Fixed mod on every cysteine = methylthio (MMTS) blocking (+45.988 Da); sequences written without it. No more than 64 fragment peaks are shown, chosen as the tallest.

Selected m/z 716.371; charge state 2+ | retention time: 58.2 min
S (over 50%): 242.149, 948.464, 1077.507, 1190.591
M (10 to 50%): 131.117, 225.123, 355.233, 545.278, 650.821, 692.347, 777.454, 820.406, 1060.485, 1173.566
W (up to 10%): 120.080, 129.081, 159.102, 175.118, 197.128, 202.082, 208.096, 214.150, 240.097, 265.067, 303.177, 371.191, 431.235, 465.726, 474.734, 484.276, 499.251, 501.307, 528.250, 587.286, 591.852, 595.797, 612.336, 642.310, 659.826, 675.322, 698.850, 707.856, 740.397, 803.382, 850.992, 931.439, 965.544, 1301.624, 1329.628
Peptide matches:
- LQIEQQFNQQR: 0.99
Modifications: none | Elemental formula: C61H98N20O20 | Calculated monoisotopic mass: 1430.7266 Da | Explained intensity: 88% | Cleavages seen: 10 of 10 | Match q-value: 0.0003 | Protein: Uncharacterized protein (POCTA_138.1.T0390304, A0A8S1U806) | Location: 1279-1289 | Order not fixed by the main ion series: none
Peaks accounted for:
  175.118 y1
  303.177 y2
  431.235 y3
  545.278 y4
  692.347 y5
  820.406 y6
  948.464 y7
  474.734 y7^2
  1077.507 y8
  1190.591 y9
  595.797 y9^2
  659.826 y10^2
  242.149 b2
  355.233 b3
  484.276 b4
  612.336 b5
  740.397 b6
  528.250 y4-17
  675.322 y5-17
  803.382 y6-17
  931.439 y7-17
  1060.485 y8-17
  1173.566 y9-17
  587.286 y9-17^2
  1301.624 y10-17
  650.821 y10-18^2
  225.123 b2-17
  707.856 precursor-17^2
  371.191 int(QIE)
  499.251 int(QIEQ)
  120.080 imm F

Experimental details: Digested with trypsin. Note that the instrument was LTQ Orbitrap Elite.